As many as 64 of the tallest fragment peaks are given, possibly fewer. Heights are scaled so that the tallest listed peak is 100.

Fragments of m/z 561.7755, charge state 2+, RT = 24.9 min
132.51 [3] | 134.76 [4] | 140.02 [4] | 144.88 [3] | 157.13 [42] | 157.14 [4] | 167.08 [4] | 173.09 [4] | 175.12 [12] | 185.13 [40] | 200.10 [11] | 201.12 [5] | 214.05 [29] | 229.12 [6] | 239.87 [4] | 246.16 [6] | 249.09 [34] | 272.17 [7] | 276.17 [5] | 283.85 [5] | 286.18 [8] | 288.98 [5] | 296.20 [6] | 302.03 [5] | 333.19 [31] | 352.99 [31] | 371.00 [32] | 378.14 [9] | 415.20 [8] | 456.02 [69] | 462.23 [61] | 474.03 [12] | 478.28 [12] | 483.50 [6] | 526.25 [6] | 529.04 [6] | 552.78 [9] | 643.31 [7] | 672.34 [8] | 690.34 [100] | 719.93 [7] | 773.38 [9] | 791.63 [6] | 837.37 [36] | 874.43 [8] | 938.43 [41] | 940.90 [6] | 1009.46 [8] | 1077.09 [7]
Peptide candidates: {"LATM[Oxidation]EVESAR": "99%"}
Modified residues: oxidation on M4
Monoisotopic mass: 1121.5387 Da
Explained intensity: 62%
Bonds covered: 8 of 9
From protein: Sorting nexin-15 (SNX15, Q9NRS6)
Location: 234-243
Observed mass: 1121.536 Da
Peak annotations:
  690.34 y6
  462.23 y4
  157.13 a2
  938.43 y8
  185.13 b2
  837.37 y7
  249.09 internal-TM[Oxidation]
  333.19 y3
  175.12 y1
  552.78 prec-H2O²⁺
  378.14 internal-TM[Oxidation]E
  773.38 y7-CH4SO
  874.43 y8-CH4SO
  672.34 y6-H2O
  286.18 b3
  415.20 b4-H2O
  1009.46 y9
  643.31 b6-H2O
  246.16 y2
  229.12 internal-EV
  201.12 internal-EV-CO
  173.09 internal-AT

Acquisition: The sample was sourced from Homo sapiens. Fragmentation | HCD.